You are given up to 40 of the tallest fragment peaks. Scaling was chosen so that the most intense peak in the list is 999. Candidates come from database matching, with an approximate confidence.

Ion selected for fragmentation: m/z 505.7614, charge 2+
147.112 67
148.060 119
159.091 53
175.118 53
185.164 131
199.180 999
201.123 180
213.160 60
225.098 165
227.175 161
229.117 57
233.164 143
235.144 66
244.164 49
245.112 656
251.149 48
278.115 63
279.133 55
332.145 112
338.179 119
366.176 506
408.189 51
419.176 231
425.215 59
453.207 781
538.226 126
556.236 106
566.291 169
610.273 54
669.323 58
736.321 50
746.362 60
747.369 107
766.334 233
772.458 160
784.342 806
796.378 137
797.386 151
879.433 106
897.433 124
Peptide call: LIDLHSPSE, probability 0.99
PTMs: none
Molecular formula: C44H71N11O16
Calculated monoisotopic mass: 1009.5080 Da
Precursor mass error: +0.2 ppm
Share of listed intensity explained: 66%
Cleavages seen: 7 of 8
Taxon: Homo sapiens
Order taken from the database: P7-S8
Fragment matches:
148.060,y1
199.180,a2
201.123,int(ID-CO)
225.098,int(HS)
227.175,b2
229.117,int(ID)
251.149,int(LH)
332.145,y3
338.179,int(LHS)
366.176,int(DLH)
419.176,y4
453.207,int(DLHS)
538.226,y5-H2O
556.236,y5
669.323,y6
766.334,y7-H2O
784.342,y7
897.433,y8

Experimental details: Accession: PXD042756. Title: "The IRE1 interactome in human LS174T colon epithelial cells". The sample comes from Homo sapiens. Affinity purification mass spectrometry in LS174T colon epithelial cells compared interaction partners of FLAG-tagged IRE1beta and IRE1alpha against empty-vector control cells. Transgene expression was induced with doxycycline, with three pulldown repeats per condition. Experimental condition: strain: LS174T; material: colon epithelial cell line. Peptides were produced with trypsin as the protease. MS used: Q Exactive. Multiply charged fragments may be listed at their singly charged m/z, since the data were charge-deconvoluted.